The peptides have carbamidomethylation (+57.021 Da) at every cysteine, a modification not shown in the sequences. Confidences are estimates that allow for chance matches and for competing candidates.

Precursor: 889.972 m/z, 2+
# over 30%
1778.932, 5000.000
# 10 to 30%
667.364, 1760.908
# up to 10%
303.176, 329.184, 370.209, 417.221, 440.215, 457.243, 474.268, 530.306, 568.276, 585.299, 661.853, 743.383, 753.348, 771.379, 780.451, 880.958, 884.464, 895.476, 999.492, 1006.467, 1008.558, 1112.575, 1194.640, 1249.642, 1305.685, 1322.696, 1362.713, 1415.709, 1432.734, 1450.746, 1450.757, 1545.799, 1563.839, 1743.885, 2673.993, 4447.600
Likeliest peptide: SQLQQWLDLHLNQR, high
Monoisotopic mass: 1777.9224 Da
Share of listed intensity explained: 76%
Order not fixed by the main ion series: S1-Q2, Q13-R14
Assignments:
303.176: y2
329.184: b3
370.209: QLQ internal
417.221: y3
440.215: b4-NH3
457.243: b4
530.306: y4
568.276: b5-NH3
585.299: b5
661.853: y10++
667.364: y5
743.383: a6
771.379: b6
780.451: y6
880.958: prec-H2O++
884.464: b7
895.476: y7
999.492: b8
1008.558: y8
1112.575: b9
1194.640: y9
1249.642: b10
1322.696: y10
1362.713: b11
1432.734: y11-H2O
1450.757: y11
1563.839: y12
1778.932: prec

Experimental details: Biological source: Adineta vaga. Conditions of this sample: material: whole animal soluble protein extract. Enzyme used for proteolysis: trypsin. Acquisition was done on timsTOF Pro.